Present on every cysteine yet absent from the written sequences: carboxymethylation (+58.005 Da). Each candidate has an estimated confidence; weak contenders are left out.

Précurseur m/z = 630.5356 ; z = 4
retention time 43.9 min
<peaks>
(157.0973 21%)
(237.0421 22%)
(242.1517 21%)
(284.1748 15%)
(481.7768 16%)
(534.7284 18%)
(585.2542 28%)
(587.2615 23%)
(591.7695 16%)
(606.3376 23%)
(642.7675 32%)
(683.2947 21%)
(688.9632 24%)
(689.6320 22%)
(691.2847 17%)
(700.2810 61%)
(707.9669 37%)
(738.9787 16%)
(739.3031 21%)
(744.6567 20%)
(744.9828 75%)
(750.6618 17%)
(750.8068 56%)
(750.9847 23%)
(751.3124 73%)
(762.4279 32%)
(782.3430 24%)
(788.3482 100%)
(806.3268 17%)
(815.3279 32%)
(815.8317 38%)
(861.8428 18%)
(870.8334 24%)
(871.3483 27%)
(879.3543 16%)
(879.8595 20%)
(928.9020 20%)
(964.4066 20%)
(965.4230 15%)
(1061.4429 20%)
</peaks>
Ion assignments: b2 157.0973; internal-LQ 242.1517; y2 284.1748; y9++ 534.7284; y10++ 585.2542; y5 587.2615; y11++ 642.7675; y18+++ 688.9632; y12-H2O++ 691.2847; y12++ 700.2810; y19+++ 707.9669; y20+++ 750.6618; y13++ 750.8068; y13++ isotope 751.3124; b8 762.4279; y21+++ 788.3482; y14-H2O++ 806.3268; y14++ 815.3279; y14++ isotope 815.8317; y15-NH3++ 870.8334; y15++ 879.3543; y15++ isotope 879.8595; y16++ 928.9020; y17++ 964.4066; y19++ 1061.4429
Candidate peptides:
1. GVLQGHAVQETDDTSHQEAACHK (confidence 0.99)
PTMs: only the fixed ones; Mass error: -0.4 ppm; Matched intensity: 68%; Bonds covered: 15 of 22; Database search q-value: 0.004; Protein match: Alpha-1-antiproteinase (SERPINA1, P34955); Location: 25-47; Protein's organism: Bos taurus; Observed mass: 2518.113 Da; Residues whose order the peaks leave open: G1-V2, S15-E18, A19-C21, H22-K23

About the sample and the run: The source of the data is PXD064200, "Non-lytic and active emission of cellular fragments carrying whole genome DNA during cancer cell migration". The biological material was derived from Mus musculus. Protein cleavage by trypsin. Analysis was carried out on Orbitrap Fusion.